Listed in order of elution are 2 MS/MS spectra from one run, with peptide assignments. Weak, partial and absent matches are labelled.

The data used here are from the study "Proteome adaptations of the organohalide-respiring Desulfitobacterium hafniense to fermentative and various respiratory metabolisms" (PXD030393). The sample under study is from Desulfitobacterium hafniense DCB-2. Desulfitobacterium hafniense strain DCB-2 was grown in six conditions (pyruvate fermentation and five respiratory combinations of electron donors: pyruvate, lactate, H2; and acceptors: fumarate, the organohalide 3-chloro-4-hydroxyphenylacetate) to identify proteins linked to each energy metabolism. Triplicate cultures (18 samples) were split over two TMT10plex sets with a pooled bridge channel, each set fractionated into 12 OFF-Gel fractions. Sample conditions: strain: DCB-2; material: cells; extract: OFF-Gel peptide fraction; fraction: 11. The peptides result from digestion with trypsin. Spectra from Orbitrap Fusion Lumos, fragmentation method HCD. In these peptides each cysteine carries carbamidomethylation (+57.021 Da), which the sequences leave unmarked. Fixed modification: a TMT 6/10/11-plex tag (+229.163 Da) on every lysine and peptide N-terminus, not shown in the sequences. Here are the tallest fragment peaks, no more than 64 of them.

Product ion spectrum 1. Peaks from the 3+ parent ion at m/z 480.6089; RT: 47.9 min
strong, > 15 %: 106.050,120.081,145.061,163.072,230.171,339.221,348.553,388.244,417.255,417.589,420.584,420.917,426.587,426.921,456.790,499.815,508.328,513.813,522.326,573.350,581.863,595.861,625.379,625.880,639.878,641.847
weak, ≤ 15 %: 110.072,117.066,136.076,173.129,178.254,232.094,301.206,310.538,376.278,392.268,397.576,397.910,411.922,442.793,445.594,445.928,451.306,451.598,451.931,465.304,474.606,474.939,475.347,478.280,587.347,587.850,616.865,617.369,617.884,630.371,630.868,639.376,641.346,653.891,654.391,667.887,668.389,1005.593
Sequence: KRGENFSGS, probability 80%
Assignments:
ion	m/z
y1+	106.050
imm F	120.081
y2-H2O+	145.061
y2+	163.072
whole tag	230.171
y3-H2O+	232.094
b3-NH3++	392.268
b4-NH3++	456.790
b4++	465.304
prec-H2O+++	474.606
prec-H2O+++ 13C	474.939
b5-NH3++	513.813
b5++	522.326
b6-NH3++	587.347
b6-NH3++ 13C	587.850
b6++	595.861
b7-H2O++	630.371
b7-NH3++	630.868
b7++	639.376
b7++ 13C	639.878
b8++	667.887
b8++ 13C	668.389

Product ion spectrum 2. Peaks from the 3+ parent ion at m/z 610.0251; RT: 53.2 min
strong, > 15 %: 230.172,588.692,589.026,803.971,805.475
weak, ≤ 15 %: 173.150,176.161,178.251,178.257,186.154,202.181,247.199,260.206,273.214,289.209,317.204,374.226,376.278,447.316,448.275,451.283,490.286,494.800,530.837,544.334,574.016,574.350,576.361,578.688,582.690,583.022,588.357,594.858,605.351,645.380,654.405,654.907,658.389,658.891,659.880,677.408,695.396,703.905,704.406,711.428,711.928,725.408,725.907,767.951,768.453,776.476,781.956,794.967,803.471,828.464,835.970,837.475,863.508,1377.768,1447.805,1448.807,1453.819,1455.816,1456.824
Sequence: SGM(+15.99)SKSVTEAK, probability 90%
Matched intensity: 23%; Source protein: Pyruvate:ferredoxin oxidoreductase (Dhaf_0054, B8FY18); Location: 1082-1092; Organism: Desulfitobacterium hafniense
Assignments:
ion	m/z
whole tag	230.172
a1+	289.209
b1+	317.204
b2+	374.226
y1+	376.278
y2+	447.316
y3+	576.361
prec-CH4SO+++	588.692
y8++	654.405
y4+	677.408
y5+	776.476
y6+	863.508